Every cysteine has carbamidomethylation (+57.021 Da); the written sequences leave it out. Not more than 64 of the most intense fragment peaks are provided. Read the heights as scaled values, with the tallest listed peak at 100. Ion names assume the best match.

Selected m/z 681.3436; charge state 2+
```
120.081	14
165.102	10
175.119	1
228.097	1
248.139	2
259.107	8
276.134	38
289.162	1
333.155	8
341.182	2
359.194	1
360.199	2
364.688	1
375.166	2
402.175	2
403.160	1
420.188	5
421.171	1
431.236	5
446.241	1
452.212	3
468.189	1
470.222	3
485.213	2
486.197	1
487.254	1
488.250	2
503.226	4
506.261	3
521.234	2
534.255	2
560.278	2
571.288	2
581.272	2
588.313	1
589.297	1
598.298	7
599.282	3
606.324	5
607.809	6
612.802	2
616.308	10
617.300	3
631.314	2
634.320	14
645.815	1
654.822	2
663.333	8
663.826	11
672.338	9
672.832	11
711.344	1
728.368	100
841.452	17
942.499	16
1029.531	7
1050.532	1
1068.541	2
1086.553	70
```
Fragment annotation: y1 (175.12); y2 (289.16); y3 (360.20); y4 (431.24); y5 (560.28); y6 (631.31); y7 (728.37); y7++ (364.69); y8 (841.45); y9 (942.50); y10 (1029.53); y11 (1086.55); y12++ (607.81); b2 (276.13); b3 (333.16); b4 (420.19); b5 (521.23); b6 (634.32); y7-NH3 (711.34); y10-H2O++ (506.26); y11-H2O (1068.54); b2-NH3 (259.11); b4-H2O (402.18); b4-NH3 (403.16); b5-H2O (503.23); b6-H2O (616.31); a2 (248.14); a6 (606.32); p-H2O++ (672.34); p-NH3++ (672.83); int GSTL (359.19); F immonium (120.08)
Assignment: FQGSTLPAEAANR (confidence 99%)
Calculated monoisotopic mass: 1360.6735 Da
Measured neutral mass: 1360.673 Da
Stretches of unproven order: none

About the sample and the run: Sample details: run type: standard. Fragment ions were generated by HCD. Source: synthetic peptides.